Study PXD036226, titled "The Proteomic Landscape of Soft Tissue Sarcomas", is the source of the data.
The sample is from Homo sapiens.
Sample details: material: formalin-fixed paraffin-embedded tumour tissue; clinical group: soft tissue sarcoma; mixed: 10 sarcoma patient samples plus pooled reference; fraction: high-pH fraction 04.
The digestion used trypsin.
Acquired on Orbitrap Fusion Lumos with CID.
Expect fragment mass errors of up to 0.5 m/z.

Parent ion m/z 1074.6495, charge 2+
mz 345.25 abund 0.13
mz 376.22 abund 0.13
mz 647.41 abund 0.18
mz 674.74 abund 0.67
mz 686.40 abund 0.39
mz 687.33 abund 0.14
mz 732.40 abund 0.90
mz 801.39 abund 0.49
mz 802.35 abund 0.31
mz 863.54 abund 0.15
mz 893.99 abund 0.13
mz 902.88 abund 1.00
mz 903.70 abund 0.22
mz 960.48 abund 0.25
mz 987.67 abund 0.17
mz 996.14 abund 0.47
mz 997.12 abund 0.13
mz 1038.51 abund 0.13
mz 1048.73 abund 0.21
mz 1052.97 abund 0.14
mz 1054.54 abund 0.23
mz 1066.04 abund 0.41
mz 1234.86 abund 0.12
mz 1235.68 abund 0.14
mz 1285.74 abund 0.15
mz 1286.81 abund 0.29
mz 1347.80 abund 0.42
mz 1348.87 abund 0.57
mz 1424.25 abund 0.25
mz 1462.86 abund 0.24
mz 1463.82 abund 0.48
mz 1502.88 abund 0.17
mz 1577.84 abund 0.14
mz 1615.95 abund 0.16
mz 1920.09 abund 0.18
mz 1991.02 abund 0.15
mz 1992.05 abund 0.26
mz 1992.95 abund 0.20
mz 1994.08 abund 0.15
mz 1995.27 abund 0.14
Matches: no reliable match
Observed mass: 2147.284 Da